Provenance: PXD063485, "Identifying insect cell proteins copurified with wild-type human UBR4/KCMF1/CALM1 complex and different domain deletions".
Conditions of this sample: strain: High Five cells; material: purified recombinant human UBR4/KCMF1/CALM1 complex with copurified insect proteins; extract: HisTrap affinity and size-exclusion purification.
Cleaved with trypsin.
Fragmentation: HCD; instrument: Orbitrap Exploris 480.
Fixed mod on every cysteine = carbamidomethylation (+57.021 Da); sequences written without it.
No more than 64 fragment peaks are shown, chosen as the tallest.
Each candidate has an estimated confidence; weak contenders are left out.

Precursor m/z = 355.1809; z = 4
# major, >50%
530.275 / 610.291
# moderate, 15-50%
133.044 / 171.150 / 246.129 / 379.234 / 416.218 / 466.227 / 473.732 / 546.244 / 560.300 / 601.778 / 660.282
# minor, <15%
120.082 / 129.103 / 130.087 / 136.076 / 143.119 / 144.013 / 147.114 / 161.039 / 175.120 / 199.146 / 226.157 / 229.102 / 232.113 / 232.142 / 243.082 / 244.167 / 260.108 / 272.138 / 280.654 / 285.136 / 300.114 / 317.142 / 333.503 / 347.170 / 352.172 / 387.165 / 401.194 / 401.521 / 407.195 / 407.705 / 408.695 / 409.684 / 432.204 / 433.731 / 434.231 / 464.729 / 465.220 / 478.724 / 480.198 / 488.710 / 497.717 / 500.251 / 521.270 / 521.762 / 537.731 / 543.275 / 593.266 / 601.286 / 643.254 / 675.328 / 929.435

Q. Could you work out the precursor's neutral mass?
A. That works out to 1416.694 Da: (m/z − 1.00728) × 4.

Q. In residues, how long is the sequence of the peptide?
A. Number of residues: 11.

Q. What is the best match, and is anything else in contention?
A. {"VVCLDRDCRPK": "99%"}

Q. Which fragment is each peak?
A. y1-H2O at 129.103 | y1-NH3 at 130.087 | immonium C(cam) at 133.044 | y1 at 147.114 | a2 at 171.150 | b2 at 199.146 | y2-H2O at 226.157 | int(VC-CO) at 232.113 | y2 at 244.167 | int(VC) at 260.108 | y4-NH3²⁺ at 272.138 | y4²⁺ at 280.654 | int(CR) at 317.142 | int(DRD) at 387.165 | y9³⁺ at 407.195 | y6-NH3²⁺ at 407.705 | y6²⁺ at 416.218 | y7-H2O²⁺ at 464.729 | y7-NH3²⁺ at 465.220 | y7²⁺ at 473.732 | int(LDRD) at 500.251 | y8-H2O²⁺ at 521.270 | y8-NH3²⁺ at 521.762 | y8²⁺ at 530.275 | y4-NH3 at 543.275 | y4 at 560.300 | y9-H2O²⁺ at 601.286 | y9-NH3²⁺ at 601.778 | y9²⁺ at 610.291 | y5 at 675.328 | y7-NH3 at 929.435

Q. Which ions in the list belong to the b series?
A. b2.

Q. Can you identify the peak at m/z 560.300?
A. m/z: 560.300 | Ion: y4 | Description: the last 4 residues (CRPK), charge 1+

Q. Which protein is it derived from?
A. Coatomer subunit alpha (LOC113495443, A0A7E5VNQ1), residues 590 to 600.

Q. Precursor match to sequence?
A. Calculated m/z: 355.1814; error: -1.5 ppm.